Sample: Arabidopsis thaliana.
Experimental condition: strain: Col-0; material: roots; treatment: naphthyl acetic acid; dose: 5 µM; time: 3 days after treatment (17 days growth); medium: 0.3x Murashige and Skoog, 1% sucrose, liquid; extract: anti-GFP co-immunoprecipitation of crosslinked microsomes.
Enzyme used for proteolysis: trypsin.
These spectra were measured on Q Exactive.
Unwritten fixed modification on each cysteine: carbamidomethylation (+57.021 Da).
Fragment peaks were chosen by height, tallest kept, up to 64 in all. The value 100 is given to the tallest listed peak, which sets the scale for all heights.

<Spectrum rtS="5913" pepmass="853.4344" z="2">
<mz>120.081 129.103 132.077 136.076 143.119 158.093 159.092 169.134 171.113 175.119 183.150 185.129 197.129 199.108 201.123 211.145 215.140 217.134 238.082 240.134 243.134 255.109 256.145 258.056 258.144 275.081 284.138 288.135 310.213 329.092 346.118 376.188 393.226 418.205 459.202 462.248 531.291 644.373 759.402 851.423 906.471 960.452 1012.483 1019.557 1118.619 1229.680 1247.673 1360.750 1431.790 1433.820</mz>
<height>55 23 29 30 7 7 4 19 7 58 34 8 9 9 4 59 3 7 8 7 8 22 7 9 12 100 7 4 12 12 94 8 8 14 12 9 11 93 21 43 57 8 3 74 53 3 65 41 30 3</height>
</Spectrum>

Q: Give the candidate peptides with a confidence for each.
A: NCALEVLFDLLNER
Match confidence: 99%

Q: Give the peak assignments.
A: 175.119 = y1, 418.205 = y3, 531.291 = y4, 644.373 = y5, 759.402 = y6, 906.471 = y7, 1019.557 = y8, 1118.619 = y9, 1247.673 = y10, 1360.750 = y11, 1431.790 = y12, 275.081 = b2, 346.118 = b3, 459.202 = b4, 158.093 = y1-NH3, 258.056 = b2-NH3, 329.092 = b3-NH3, 185.129 = internal AL, 215.140 = internal LE-CO, 243.134 = internal LE, 376.188 = internal LFD, 120.081 = imm(F)

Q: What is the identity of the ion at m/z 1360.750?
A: m/z 1360.750 corresponds to y11, i.e. the last 11 residues (LEVLFDLLNER), charge 1+.

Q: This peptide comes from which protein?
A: Brefeldin A-inhibited guanine nucleotide-exchange protein 5 (BIG5, F4IXW2), residues 1252 to 1265; it is shared, with other genes numbering 4.